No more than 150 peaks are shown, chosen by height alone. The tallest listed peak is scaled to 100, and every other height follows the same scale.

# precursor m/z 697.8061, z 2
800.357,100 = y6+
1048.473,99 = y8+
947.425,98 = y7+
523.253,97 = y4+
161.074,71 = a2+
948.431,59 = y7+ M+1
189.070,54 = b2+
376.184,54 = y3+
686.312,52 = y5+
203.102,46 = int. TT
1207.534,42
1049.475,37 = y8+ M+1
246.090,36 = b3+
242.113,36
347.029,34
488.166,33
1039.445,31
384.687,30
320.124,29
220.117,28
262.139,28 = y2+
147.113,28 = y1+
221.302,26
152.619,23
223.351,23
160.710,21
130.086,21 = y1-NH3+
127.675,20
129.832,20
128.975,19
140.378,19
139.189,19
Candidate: GMGTTFNYFNDK [secure, 99%]
Modifications: none
Precursor mass error: +0.3 ppm
Explained intensity: 66%
Organism: Flavobacterium johnsoniae
Measured neutral mass: 1393.598 Da
Order not shown by the fragments: G1-M2

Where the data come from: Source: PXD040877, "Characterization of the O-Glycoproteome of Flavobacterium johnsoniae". Sample organism: Flavobacterium johnsoniae UW101. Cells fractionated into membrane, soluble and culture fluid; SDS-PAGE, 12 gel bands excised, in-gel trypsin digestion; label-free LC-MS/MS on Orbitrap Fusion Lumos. Sample conditions: strain: UW101; extract: SDS-PAGE gel bands, trypsin digest. The proteins had been digested by trypsin. Note that the instrument was Orbitrap Fusion Lumos.